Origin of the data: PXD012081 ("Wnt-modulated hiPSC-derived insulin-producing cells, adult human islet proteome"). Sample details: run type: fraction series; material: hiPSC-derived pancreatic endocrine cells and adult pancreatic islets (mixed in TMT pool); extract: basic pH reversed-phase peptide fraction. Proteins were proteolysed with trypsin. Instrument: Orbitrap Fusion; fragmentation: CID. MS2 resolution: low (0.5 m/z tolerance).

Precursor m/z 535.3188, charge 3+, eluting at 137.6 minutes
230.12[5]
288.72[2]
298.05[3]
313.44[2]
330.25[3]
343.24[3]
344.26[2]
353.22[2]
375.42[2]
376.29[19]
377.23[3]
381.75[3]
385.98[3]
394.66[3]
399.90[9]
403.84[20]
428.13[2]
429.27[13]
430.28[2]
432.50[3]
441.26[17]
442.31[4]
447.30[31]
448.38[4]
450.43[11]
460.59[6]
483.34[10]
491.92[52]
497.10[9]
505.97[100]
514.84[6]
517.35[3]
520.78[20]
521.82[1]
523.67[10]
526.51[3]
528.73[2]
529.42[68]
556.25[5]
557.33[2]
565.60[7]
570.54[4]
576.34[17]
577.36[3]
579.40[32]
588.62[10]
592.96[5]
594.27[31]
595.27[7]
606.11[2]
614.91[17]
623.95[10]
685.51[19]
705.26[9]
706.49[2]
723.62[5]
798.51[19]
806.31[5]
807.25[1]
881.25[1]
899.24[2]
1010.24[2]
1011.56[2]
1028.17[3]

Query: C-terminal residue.
R (arginine).

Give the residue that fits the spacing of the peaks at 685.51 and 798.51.
Gap of 113.00 observed, consistent with residue mass 113.08 for leucine or isoleucine (L/I).

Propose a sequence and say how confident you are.
(tmt)-SSIAPIVIFASNR (prob. 99%)

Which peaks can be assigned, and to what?
505.97 [b8++]; 529.42 [parent-H2O+++]; 579.40 [b9++]; 594.27 [y5]; 447.30 [y4]; 403.84 [y7++]; 685.51 [b5]; 376.29 [y3]; 798.51 [b6]; 576.34 [y5-H2O]; 614.91 [b10++]; 429.27 [y4-H2O]; 399.90 [b6++]; 497.10 [b8-H2O++]; 595.27 [y5 13C]; 448.38 [y4 13C]; 377.23 [y3 13C]; 517.35 [b3]

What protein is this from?
RuvB-like 1 (RUVBL1, Q9Y265), residues 321 to 333.

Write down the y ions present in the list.
y3, y4, y5 and y7.

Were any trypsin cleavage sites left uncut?
No missed sites.